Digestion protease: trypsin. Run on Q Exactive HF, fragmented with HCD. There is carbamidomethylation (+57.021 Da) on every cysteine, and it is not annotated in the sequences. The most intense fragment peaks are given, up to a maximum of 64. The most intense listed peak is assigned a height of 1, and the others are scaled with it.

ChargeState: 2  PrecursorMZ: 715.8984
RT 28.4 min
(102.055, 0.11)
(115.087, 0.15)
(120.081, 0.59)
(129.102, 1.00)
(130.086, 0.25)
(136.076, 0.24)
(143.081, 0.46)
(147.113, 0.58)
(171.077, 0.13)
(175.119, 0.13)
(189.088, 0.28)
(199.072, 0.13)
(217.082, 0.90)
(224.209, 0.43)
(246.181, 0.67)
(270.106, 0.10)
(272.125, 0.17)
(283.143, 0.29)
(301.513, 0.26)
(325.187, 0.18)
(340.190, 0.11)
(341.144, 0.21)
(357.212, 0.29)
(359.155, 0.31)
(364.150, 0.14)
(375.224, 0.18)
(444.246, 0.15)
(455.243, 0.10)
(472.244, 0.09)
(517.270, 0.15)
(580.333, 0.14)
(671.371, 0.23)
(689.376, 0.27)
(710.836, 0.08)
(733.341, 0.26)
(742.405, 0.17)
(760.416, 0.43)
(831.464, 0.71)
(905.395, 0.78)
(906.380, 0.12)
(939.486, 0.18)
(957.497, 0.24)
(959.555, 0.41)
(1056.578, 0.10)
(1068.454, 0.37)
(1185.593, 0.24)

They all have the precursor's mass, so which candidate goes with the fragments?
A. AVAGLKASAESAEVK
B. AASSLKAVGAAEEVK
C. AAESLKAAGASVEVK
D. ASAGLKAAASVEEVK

Candidate C: AAESLKAAGASVEVK.

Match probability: 0.99
Marked peaks: 147.11 = y1, 246.18 = y2, 375.22 = y3, 689.38 = y7, 760.42 = y8, 831.46 = y9, 959.56 = y10, 580.33 = y12^2, 143.08 = b2, 272.13 = b3, 359.16 = b4, 472.24 = b5, 671.37 = b7, 742.41 = b8, 957.50 = b11, 1056.58 = b12, 1185.59 = b13, 129.10 = y1-H2O, 130.09 = y1-NH3, 357.21 = y3-H2O, 341.14 = b4-H2O, 939.49 = b11-H2O, 115.09 = a2, 444.25 = a5, 189.09 = int(ES-CO), 199.07 = int(ES-H2O), 217.08 = int(ES), 102.06 = E immonium